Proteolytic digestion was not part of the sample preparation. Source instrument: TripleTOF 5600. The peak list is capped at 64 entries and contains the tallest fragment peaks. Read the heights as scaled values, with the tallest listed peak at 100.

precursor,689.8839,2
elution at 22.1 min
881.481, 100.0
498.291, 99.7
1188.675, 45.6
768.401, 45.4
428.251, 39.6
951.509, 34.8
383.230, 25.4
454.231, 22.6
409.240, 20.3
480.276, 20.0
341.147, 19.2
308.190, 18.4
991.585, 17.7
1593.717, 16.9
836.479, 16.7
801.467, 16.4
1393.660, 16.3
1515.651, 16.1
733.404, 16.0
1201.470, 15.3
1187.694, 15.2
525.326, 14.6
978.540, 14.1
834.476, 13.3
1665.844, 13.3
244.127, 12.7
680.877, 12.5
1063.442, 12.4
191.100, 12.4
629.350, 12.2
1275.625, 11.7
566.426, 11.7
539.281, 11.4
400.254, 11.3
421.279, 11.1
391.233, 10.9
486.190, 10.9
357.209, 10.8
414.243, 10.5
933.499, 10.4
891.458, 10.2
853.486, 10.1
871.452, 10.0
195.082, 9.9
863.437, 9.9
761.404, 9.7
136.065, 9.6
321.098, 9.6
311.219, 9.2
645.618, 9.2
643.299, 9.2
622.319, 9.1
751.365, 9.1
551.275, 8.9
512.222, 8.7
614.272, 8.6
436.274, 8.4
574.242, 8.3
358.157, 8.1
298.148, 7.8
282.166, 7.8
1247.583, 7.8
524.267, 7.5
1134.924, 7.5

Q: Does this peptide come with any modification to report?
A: Modifications to report: none.

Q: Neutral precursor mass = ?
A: (m/z − 1.00728) × 2 = 1377.753 Da.

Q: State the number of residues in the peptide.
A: Its length is 13 residues.

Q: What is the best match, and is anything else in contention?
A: {"KDAIPENLPPLTA": "near certain"}

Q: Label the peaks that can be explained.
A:
191.100,y_2+
244.127,b_2+
341.147,PEN internal
383.230,y_4-H2O+
400.254,a_4+
421.279,LPPL internal
428.251,b_4+
454.231,IPEN internal
480.276,y_5-H2O+
498.291,y_5+
680.877,precursor-H2O++
751.365,b_7-NH3+
768.401,b_7+
881.481,b_8+
933.499,y_9-H2O+
951.509,y_9+
978.540,b_9+
1188.675,b_11+

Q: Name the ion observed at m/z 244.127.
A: Assignment for m/z 244.127: b_2+, i.e. the first 2 residues (KD), charge 1+.

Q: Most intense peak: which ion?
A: m/z 881.481 is labelled b_8+, which refers to the first 8 residues (KDAIPENL), charge 1+.

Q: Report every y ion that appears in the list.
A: y2, y5 and y9.

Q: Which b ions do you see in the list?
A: b2, b4, b7, b8, b9 and b11.